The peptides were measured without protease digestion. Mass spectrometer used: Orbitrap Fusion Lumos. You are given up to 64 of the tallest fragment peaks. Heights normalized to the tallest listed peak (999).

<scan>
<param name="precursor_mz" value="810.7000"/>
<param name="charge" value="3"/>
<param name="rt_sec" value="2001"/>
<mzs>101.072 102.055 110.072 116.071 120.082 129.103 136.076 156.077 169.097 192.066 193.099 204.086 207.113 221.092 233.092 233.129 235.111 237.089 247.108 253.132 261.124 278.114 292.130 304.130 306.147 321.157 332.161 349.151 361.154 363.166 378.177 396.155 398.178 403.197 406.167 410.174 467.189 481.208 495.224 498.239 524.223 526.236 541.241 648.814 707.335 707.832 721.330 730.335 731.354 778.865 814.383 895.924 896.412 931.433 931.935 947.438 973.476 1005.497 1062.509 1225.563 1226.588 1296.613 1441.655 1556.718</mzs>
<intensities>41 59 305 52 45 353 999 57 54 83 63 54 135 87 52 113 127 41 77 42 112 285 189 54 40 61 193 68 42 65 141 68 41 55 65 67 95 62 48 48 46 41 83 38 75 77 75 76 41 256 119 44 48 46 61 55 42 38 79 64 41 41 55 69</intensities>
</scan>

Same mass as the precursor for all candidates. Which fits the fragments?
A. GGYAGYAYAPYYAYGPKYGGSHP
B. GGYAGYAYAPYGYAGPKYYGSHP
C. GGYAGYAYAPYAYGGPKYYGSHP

C
Compare the matched b and y ions: 14 for A, 14 for B and 16 for C.

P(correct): 99%
What each peak is:
  116.071 y1
  253.132 y2
  1005.497 y9
  1062.509 y10
  1225.563 y11
  1296.613 y12
  648.814 y12^2+
  730.335 y13^2+
  1556.718 y14
  778.865 y14^2+
  814.383 y15^2+
  895.924 y16^2+
  931.433 y17^2+
  278.114 b3
  349.151 b4
  406.167 b5
  1441.655 y13-H2O
  721.330 y13-H2O^2+
  321.157 a4
  378.177 a5
  169.097 AP internal
  193.099 GY-CO internal
  221.092 GY internal
  233.129 PY-CO internal
  261.124 PY internal
  292.130 GYA internal
  306.147 AYA internal
  332.161 YAP internal
  363.166 AGYA internal
  403.197 AYAP internal
  495.224 YAPY internal
  110.072 H immonium
  136.076 Y immonium
  931.935 y17^2+ iso1